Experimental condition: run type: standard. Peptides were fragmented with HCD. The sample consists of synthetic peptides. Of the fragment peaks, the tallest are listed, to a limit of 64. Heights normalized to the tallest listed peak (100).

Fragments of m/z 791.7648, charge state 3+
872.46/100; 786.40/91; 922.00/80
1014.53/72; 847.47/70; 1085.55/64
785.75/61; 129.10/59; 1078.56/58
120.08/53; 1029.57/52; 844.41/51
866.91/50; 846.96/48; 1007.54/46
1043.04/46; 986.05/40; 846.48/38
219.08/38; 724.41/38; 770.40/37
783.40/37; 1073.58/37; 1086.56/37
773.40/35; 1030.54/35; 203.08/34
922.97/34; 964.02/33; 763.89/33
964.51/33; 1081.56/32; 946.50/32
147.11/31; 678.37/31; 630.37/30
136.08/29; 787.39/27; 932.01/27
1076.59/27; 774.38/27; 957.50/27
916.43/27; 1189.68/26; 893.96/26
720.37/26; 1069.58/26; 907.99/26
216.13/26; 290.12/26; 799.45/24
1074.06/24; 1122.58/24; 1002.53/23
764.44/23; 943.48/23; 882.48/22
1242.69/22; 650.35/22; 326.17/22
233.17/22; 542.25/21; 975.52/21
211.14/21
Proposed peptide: MAISKVFELGLVAGLGHQEFAR 0.99
Mods: none
Chemical formula: C108H173N29O29S
Precursor error: +2.1 ppm
Explained intensity: 31%
Bond coverage: 12 of 21
Measured neutral mass: 2372.273 Da
Peak assignments:
y6: 787.39
y7: 844.41
y8: 957.50
y9: 1014.53
y10: 1085.55
y16(2+): 872.46
y17(2+): 922.00
y18(2+): 986.05
y19(2+): 1029.57
y20(3+): 724.41
b2: 203.08
b6: 630.37
b10: 1076.59
b11: 1189.68
b9-17: 1002.53
Imm-F: 120.08